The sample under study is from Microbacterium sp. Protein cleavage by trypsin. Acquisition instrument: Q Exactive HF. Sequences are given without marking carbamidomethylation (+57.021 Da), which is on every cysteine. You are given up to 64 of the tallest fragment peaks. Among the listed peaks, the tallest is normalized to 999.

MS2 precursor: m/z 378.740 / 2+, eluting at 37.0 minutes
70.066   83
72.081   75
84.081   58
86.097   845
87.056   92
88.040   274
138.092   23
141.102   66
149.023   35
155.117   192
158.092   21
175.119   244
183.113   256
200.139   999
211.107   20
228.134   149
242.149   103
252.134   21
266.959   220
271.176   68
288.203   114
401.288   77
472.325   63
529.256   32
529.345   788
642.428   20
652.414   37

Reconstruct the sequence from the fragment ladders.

Neutral precursor mass: 755.465 Da, from m/z 378.740 at charge 2+.

With water plus a proton (19.018) as the starting point, the y ladder from the C-terminus reads:
y1 175.119: +156.101 = R
y2 288.203: +113.084 = L/I
y3 401.288: +113.085 = L/I
y4 472.325: +71.037 = A
y5 529.345: +57.020 = G
y6 642.428: +113.083 = L/I
Beyond the last y ion, up to the whole peptide (MH+): 114.04 = N

It matches NLGAIIR, which is 755.465 Da by calculation. The mass differences alone cannot distinguish L from I.

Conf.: 0.99
Assigned peaks: {"imm(L/I)": 86.097, "a1": 87.056, "y1-NH3": 158.092, "y1": 175.119, "a2": 200.139, "b2-NH3": 211.107, "b2": 228.134, "LGA internal": 242.149, "y2-NH3": 271.176, "y2": 288.203, "y3": 401.288, "y4": 472.325, "y5": 529.345, "y6": 642.428}